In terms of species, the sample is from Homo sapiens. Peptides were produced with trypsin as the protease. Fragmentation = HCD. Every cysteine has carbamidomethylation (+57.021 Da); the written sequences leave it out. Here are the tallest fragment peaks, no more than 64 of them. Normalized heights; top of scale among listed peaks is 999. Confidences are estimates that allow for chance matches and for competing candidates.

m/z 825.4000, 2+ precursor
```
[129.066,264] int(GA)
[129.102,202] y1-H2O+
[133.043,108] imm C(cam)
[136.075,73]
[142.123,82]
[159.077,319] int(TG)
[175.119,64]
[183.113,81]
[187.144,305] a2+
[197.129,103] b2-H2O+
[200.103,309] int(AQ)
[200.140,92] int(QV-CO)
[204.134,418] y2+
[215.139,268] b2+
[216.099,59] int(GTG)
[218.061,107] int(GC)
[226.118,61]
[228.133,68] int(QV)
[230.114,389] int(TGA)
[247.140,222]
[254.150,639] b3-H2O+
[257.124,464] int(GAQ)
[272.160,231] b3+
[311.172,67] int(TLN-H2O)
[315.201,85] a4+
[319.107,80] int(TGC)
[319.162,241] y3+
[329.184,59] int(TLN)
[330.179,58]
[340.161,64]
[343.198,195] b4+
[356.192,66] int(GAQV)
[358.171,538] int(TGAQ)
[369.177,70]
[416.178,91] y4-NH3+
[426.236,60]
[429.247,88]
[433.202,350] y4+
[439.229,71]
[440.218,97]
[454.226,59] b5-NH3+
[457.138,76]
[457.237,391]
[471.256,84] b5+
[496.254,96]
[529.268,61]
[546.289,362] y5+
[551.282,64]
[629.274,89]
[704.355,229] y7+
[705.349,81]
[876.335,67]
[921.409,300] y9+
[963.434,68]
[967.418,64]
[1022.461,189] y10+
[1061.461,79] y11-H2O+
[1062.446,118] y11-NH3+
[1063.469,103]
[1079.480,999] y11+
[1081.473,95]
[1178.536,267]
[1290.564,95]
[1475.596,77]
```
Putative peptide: ITGAQVGTGCGTLNDGK isolated at M+1 [0.90]
Chemical formula: C66H113N21O26S | Theoretical neutral mass: 1647.7886 Da | Matched intensity: 75% | Bonds covered: 12 of 16 | From protein: Reelin (RELN, P78509) | Residues: 1465-1481 | Taxon: Homo sapiens